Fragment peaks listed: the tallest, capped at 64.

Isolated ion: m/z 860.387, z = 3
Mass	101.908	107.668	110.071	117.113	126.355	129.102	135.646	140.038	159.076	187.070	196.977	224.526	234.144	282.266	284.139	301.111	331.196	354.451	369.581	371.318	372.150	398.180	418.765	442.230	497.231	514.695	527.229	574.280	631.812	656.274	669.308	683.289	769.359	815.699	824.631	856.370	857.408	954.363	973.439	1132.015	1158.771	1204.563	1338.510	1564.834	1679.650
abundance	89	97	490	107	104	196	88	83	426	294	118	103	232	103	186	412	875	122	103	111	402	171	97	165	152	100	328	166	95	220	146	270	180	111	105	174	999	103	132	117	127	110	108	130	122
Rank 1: DANAFHISHEGGELEDPWNEPSK, probability 0.99
Modified residues: none; Formula: C112H159N31O40; Calculated monoisotopic mass: 2578.1361 Da; Explained intensity: 64%; Bond coverage: 11 of 22; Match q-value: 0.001
Annotation: imm H at 110.071 | y1-H2O at 129.102 | a2 at 159.076 | b2 at 187.070 | y2 at 234.144 | int(PW) at 284.139 | b3 at 301.111 | y3 at 331.196 | b4 at 372.150 | int(PWN) at 398.180 | y4-H2O at 442.230 | b9²⁺ at 497.231 | y5 at 574.280 | b6 at 656.274 | b13²⁺ at 683.289 | b7 at 769.359 | y7 at 857.408

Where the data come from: Experimental condition: organism: Phaeodactylum tricornutum; material: cells. Cleavage enzyme: trypsin. The instrument in this experiment was LTQ Orbitrap Velos.